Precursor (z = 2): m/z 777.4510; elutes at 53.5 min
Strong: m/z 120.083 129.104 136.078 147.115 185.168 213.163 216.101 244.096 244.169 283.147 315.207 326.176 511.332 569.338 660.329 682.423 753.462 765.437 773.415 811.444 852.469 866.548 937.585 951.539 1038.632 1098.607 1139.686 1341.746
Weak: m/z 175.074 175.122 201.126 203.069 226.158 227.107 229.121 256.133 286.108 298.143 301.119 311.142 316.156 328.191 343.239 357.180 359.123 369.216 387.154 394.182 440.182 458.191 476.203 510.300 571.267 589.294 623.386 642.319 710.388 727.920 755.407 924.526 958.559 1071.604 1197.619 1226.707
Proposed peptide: VLN[Deamidated]STTALALPEVPK [99%]
Chemical formula: C70H120N16O23
Calculated monoisotopic mass: 1552.8712 Da
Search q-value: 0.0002
Neutral mass: 1552.887 Da
Residues whose order the peaks leave open: P11-E12
Peak annotations:
- a2, 185.168
- y5, 569.338
- y2, 244.169
- b2, 213.163
- y7, 753.462
- y13, 1341.746
- y8, 866.548
- y6, 682.423
- y9, 937.585
- y10, 1038.632
- internal PEV, 326.176
- y11, 1139.686
- y1, 147.115
- y1-18, 129.104
- internal PE, 227.107
- y3, 343.239
- y14^2+, 727.920
- y2-18, 226.158
- internal LN[Deamidated], 229.121
- internal N[Deamidated]S-28, 175.074
- b3, 328.191
- internal LN[Deamidated]-28, 201.126
- internal LN[Deamidated]S, 316.156
- internal N[Deamidated]S, 203.069
- y12, 1226.707
- internal LN[Deamidated]S-18, 298.143

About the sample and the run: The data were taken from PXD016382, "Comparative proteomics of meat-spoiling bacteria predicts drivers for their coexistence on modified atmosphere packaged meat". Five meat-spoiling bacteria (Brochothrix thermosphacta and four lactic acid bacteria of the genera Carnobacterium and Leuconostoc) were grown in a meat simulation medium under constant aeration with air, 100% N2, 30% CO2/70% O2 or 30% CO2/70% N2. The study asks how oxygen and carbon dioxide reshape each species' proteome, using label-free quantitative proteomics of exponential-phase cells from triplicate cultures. The proteins were cleaved with trypsin. Spectra from Q Exactive HF-X, fragmentation method HCD.